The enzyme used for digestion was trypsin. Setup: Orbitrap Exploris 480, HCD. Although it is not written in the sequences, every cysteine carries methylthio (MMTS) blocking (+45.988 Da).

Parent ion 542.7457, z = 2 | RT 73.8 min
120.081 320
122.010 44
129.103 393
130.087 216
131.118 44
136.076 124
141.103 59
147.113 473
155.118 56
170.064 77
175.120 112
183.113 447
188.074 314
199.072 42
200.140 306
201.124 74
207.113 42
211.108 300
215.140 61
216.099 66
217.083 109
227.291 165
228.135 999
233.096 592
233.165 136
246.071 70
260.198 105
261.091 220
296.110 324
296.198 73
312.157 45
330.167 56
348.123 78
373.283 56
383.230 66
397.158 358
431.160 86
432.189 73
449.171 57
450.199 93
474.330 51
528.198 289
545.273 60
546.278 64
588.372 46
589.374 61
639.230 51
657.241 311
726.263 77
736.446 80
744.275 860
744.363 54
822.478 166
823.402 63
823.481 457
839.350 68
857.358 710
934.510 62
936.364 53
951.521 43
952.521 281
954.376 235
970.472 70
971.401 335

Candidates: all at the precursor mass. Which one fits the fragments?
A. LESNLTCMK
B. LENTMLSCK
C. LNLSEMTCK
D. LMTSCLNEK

Final answer: C, LNLSEMTCK. Matches (b and y ions) = 4 for A, 3 for B, 9 for C and 2 for D.

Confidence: high, 99%
Matched peaks: y1 = 147.113, y2 = 296.110, y3 = 397.158, y4 = 528.198, y5 = 657.241, y6 = 744.275, y7 = 857.358, y8 = 971.401, b2 = 228.135, y1-H2O = 129.103, y1-NH3 = 130.087, y5-H2O = 639.230, y6-H2O = 726.263, y7-H2O = 839.350, y8-NH3 = 954.376, b2-NH3 = 211.108, a2 = 200.140, LS-H2O internal = 183.113, SE-H2O internal = 199.072, LS internal = 201.124, SE internal = 217.083, MT internal = 233.096, EM internal = 261.091, LSE-H2O internal = 312.157, LSE internal = 330.167, SEM internal = 348.123, SEMT internal = 449.171